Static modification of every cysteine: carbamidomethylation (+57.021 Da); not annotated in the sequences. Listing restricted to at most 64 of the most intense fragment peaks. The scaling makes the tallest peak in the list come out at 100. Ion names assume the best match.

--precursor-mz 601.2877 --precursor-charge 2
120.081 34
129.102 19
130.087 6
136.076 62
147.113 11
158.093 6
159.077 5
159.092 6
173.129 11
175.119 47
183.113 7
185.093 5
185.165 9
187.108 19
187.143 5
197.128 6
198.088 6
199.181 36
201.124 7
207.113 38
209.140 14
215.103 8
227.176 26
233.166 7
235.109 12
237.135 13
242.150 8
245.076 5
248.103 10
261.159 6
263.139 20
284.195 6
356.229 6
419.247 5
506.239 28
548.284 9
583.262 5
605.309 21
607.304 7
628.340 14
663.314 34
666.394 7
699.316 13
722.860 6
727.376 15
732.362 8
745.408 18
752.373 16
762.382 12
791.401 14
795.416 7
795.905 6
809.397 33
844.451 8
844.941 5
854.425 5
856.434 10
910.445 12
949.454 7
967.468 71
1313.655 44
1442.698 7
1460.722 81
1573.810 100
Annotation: nothing assigned
Possible peptides: unknown

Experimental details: The sample under study is from Homo sapiens. Sample details: material: laser-microdissected glomeruli (FFPE kidney biopsy). Enzyme: trypsin.